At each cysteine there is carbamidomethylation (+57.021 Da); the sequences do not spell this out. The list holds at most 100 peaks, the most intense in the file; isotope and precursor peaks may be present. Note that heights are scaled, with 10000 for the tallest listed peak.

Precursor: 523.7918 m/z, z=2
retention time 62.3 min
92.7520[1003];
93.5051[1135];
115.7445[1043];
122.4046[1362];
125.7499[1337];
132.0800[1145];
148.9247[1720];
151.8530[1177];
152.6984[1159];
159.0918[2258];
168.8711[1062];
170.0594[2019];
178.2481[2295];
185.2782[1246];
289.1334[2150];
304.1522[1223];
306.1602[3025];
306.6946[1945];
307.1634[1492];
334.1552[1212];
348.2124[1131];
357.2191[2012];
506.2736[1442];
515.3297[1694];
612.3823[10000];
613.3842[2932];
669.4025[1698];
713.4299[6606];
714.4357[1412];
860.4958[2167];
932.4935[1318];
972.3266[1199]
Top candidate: WFTPGLGLR, 99%
Mods: none
Molecular formula: C51H75N13O11
Calculated mass: 1045.5709 Da
Matched intensity: 56%
Bond coverage: 4 of 8
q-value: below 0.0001
Peak labels:
- 515.3297: y5
- 612.3823: y6
- 306.6946: y6²⁺
- 713.4299: y7
- 357.2191: y7²⁺
- 860.4958: y8
- 334.1552: b2
- 348.2124: y7-H2O²⁺
- 306.1602: a2
- 159.0918: W immonium
- 613.3842: y6+i
- 714.4357: y7+i

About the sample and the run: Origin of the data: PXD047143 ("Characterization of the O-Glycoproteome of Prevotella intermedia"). Sample from Prevotella intermedia ATCC 25611 = DSM 20706. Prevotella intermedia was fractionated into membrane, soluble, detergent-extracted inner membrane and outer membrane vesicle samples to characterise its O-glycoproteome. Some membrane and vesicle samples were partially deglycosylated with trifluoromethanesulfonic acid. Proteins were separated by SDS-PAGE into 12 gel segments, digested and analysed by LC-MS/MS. Experimental condition: strain: ATCC 25611. Digestion: trypsin. For these measurements the instrument was Orbitrap Fusion Lumos.